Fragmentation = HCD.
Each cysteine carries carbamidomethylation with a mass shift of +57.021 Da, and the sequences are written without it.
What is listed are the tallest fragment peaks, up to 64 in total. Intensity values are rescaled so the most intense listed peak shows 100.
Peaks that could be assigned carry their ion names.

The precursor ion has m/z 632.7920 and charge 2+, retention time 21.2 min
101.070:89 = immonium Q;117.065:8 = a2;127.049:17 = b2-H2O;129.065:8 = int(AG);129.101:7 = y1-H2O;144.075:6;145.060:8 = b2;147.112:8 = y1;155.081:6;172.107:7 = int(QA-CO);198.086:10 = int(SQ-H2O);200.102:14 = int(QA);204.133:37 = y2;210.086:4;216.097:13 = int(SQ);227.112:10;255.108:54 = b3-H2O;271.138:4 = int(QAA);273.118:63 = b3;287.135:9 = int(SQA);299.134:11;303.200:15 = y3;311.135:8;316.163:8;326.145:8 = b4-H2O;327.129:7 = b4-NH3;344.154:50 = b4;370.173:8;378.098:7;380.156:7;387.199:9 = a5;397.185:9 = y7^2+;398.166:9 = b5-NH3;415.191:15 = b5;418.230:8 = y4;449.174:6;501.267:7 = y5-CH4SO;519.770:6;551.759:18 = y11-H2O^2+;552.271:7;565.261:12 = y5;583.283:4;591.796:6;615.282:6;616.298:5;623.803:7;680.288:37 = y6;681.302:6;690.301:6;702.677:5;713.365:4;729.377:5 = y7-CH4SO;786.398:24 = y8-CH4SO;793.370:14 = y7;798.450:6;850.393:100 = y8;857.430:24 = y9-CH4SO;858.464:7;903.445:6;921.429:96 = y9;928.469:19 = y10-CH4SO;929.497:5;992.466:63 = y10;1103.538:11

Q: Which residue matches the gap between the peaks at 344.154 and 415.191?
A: Observed 71.037, residue mass 71.037, matched to alanine (A).

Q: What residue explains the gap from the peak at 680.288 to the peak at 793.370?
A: With a residue mass of 113.084, leucine or isoleucine (L/I) matches the gap of 113.082.

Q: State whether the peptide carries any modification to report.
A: Yes; oxidation on M9.

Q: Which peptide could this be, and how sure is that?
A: GSQAAGLDM[Oxidation]DVGK 99%

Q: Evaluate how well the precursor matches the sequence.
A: Calculated m/z 632.7955 implies an error of -5.6 ppm.

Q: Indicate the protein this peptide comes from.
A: NAD kinase (NADK, O95544), residues 263 to 275.